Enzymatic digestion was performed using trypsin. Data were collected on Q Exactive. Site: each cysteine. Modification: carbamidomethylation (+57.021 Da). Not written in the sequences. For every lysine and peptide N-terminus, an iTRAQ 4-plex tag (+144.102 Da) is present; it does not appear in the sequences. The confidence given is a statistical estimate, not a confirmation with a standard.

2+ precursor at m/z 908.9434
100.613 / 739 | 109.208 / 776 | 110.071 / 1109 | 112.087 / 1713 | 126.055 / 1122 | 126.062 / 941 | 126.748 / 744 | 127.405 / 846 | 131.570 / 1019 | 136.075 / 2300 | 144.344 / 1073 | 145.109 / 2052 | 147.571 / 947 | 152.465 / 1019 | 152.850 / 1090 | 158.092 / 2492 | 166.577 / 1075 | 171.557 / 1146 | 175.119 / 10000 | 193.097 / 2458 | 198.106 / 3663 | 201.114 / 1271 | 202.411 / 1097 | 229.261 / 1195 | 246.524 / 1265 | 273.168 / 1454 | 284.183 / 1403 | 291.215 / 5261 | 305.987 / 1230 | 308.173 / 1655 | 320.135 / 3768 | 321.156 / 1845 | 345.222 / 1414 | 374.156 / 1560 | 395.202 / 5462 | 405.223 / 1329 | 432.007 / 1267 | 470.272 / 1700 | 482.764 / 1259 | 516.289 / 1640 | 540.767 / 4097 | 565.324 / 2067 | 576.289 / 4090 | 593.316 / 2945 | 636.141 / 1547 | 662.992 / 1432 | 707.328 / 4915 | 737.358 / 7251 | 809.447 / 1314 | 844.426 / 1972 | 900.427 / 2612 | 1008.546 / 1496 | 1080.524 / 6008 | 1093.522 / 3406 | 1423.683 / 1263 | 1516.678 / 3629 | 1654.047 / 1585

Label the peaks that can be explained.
{"y1": 175.119, "y3": 395.202, "y6": 737.358, "y9": 1093.522, "y12": 1516.678, "b3": 593.316, "b7": 1080.524, "b7(2+)": 540.767, "y1-17": 158.092, "y2-17": 321.156, "b3-17": 576.289, "b4-17": 707.328, "a3": 565.324, "parent-17(2+)": 900.427, "immonium R-17": 112.087, "immonium Y": 136.075, "whole tag": 145.109}

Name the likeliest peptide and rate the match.
RYEMLQDNVEGYR
Chance of being right: 0.99

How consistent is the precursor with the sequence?
+1.5 ppm, based on a calculated m/z of 908.9421.

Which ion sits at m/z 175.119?
Ion y1 is the peak at m/z 175.119: the last residue (R), charge 1+.

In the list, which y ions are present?
y1, y3, y6, y9 and y12.

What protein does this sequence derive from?
Nucleoprotein TPR (Tpr, F6ZDS4), residues 798 to 810.